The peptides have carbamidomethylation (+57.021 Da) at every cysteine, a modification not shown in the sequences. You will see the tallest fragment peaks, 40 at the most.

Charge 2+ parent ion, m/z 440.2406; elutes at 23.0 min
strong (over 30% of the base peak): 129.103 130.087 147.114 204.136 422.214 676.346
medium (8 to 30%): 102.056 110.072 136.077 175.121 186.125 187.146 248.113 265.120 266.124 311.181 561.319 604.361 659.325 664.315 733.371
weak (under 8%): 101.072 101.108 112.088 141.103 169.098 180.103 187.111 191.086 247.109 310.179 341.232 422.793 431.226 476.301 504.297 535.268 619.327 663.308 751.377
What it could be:
- RLAYGDGK (confidence 75%)
- RIAYGDGK (confidence 25%)
Neutral mass: 878.467 Da
Fragment matches under the best match: 101.108 = immonium K, 112.088 = immonium R-NH3, 129.103 = y1-H2O, 130.087 = y1-NH3, 136.077 = immonium Y, 147.114 = y1, 186.125 = y2-H2O, 187.111 = y2-NH3, 204.136 = y2, 341.232 = b3, 476.301 = a4, 504.297 = b4, 561.319 = b5, 659.325 = b6-NH3, 676.346 = b6, 733.371 = b7

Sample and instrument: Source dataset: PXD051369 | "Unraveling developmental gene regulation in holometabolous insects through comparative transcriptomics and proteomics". The biological source of the sample is Bombyx mori. Sample details: material: whole animal; time: egg, freshly laid (white); stage: egg. The sample was digested using trypsin. The fragmentation method was HCD, and the measurements were made on Orbitrap Exploris 480.